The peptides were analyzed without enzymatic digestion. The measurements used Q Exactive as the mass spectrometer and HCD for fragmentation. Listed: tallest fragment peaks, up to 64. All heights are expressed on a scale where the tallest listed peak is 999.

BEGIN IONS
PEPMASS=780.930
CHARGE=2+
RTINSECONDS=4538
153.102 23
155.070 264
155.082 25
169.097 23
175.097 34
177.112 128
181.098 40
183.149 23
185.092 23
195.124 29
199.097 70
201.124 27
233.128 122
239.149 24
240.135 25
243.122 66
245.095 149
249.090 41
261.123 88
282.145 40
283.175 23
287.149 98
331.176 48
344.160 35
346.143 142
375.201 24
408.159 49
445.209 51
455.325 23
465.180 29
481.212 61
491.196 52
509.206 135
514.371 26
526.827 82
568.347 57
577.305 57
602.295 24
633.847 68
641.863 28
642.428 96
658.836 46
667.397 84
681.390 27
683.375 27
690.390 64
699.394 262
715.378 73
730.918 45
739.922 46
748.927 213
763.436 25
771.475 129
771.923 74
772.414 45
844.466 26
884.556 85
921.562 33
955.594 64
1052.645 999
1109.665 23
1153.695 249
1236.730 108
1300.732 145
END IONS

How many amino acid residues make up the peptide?
Residue count: 13.

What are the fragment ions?
514.371 [y4], 642.428 [y5], 771.475 [y6], 884.556 [y7], 955.594 [y8], 1052.645 [y9], 526.827 [y9^2], 1153.695 [y10], 1300.732 [y11], 699.394 [y12^2], 261.123 [b2], 408.159 [b3], 509.206 [b4], 602.295 [b10^2], 658.836 [b11^2], 715.378 [b12^2], 568.347 [y10-H2O^2], 1236.730 [y11-CH4SO], 641.863 [y11-H2O^2], 667.397 [y12-CH4SO^2], 690.390 [y12-H2O^2], 344.160 [b3-CH4SO], 445.209 [b4-CH4SO], 491.196 [b4-H2O], 233.128 [a2], 481.212 [a4], 748.927 [parent-CH4SO^2], 771.923 [parent-H2O^2], 772.414 [parent-NH3^2], 169.097 [PA internal], 245.095 [PM(ox) internal], 249.090 [M(ox)T internal], 346.143 [PM(ox)T internal]

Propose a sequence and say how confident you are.
YPM(ox)TPAIEQRLIL
Assignment confidence: 99%

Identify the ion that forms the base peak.
m/z 1052.645 is due to y9, that is, the last 9 residues (PAIEQRLIL), charge 1+.

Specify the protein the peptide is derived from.
DDB1- and CUL4-associated factor 1 (DCAF1, Q9Y4B6), residues 319 to 331.

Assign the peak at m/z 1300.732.
The ion y11 accounts for m/z 1300.732: the last 11 residues (MTPAIEQRLIL), charge 1+.